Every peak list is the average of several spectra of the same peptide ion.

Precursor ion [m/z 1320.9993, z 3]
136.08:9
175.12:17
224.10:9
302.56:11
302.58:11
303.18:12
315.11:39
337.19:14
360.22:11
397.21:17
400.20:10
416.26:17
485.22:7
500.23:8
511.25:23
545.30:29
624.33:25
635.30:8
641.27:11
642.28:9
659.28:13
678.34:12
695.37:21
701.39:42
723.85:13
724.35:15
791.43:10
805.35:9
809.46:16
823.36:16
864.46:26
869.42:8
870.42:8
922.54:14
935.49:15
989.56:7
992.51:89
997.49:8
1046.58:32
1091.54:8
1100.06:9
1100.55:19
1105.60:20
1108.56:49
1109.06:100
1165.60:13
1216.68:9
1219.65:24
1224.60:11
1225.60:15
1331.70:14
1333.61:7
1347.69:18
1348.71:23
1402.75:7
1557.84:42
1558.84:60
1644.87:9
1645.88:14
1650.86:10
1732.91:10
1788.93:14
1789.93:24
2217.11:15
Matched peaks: [(175.12, "y(1) +R"), (303.18, "y(2) +Q"), (416.26, "y(3) +L"), (545.30, "y(4) +E"), (701.39, "y(6) +GV"), (864.46, "y(7) +Y"), (935.49, "y(8) +A"), (992.51, "y(9) +G"), (1105.60, "y(10) +I"), (1219.65, "y(11) +N"), (1347.69, "y(12) +Q"), (1557.84, "y(14) +PI"), (1644.87, "y(15) +S"), (1788.93, "y(17) +GS"), (635.30, "b(5)"), (823.36, "b(7) +GM"), (1333.61, "b(12)"), (1100.55, "y(21)-H2O²⁺"), (805.35, "b(7)-H2O"), (397.21, "int PGLE"), (511.25, "int PGLEN"), (624.33, "int PGLENL"), (136.08, "imm. Y"), (1348.71, "y(12) iso1"), (1558.84, "y(14) iso1"), (1645.88, "y(15) iso1"), (1789.93, "y(17) iso1")]
Peptide matches:
* YTLQEGMPGLENLALIP(ox)GC(cam)VGSSPIQNIGAYGVELQR (0.85)
Modifications: oxidation on P17 and carbamidomethylation on C19 | Theoretical neutral mass: 3959.9761 Da | Bonds covered: 17 of 36 | Protein match: UDP-N-acetylenolpyruvoylglucosamine reductase (murB, P08373) | Protein positions: 95-131 | Order taken from the database: Y1-E5, G6-M7, P8-N12, L13-V20, G21-S22, P24-I25, G32-V33

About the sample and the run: The biological source of the sample is Escherichia coli. Fragmentation was done with HCD.